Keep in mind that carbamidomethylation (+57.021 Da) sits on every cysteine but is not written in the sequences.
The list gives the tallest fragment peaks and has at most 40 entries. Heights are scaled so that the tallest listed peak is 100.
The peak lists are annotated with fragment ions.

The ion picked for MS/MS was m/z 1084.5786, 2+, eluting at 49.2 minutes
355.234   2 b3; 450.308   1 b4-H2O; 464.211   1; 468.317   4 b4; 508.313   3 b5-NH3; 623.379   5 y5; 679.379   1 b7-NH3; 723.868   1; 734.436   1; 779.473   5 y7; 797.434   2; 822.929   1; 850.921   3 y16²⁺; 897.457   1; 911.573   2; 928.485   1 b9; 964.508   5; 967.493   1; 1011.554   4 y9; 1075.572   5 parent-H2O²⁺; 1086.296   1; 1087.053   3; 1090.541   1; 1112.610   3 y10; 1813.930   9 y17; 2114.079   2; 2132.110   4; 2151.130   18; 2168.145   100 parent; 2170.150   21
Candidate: QLILGNGTMQTTMGVTYLVK
Confidence in the match: 0.90
Competing matches: n/a
Calculated monoisotopic mass: 2167.1381 Da
Error: +2.1 ppm
Matched intensity: 69%
Bonds covered: 7 of 19
Measured neutral mass: 2167.143 Da
Order not shown by the fragments: Q1-I3, G5-M9, T12-M13, G14-V15, T16-K20

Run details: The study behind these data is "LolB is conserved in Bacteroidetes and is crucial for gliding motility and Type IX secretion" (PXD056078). Organism: Flavobacterium johnsoniae. Digestion protease: trypsin. Acquisition was done on timsTOF Pro.